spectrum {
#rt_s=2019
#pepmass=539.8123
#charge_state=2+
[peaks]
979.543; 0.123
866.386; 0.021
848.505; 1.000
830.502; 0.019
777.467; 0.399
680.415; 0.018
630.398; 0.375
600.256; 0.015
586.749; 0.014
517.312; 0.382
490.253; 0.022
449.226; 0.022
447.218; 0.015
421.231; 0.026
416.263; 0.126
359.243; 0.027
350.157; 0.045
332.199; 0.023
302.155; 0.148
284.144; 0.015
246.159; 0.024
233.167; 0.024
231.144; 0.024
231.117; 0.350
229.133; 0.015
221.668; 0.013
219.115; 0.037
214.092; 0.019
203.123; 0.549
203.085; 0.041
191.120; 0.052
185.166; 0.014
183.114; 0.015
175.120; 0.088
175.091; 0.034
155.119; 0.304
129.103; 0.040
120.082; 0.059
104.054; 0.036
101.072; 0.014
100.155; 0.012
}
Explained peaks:
  175.120 y1 +R
  246.159 y2 +A
  359.243 y3 +L
  416.263 y4 +G
  517.312 y5 +T
  630.398 y6 +L
  777.467 y7 +F
  848.505 y8 +A
  979.543 y9 +M
  231.117 b2 +VM
  302.155 b3 +A
  449.226 b4 +F
  229.133 y2-NH3
  284.144 b3-H2O
  203.123 a2
  421.231 a4
  175.091 MA-CO internal
  191.120 AF-CO internal
  203.085 MA internal
  219.115 AF internal
  332.199 AFL internal
  350.157 MAF internal
  104.054 imm. M
  120.082 imm. F
Candidate: VMAFLTGLAR
Confidence: 0.99
Elemental formula: C49H83N13O12S | Theoretical neutral mass: 1077.6005 Da | Precursor error: +8.9 ppm | Matched intensity: 87% | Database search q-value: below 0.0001 | Source protein: Endonuclease MutS2 (mutS2, A0A4P6HK61) | Observed mass: 1077.610 Da | Residues the ladder does not order: none

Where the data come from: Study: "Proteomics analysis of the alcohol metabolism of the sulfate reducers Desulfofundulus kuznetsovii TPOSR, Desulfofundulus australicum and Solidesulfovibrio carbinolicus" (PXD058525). The sample: material: cells; genotype: wild type; treatment: electron donor: ethanol; dose: 20 mM; medium: sulfate basal medium with cobalt and vitamin B12; time: mid-exponential phase. Digestion enzyme: trypsin. Measured on Orbitrap Exploris 480 (HCD).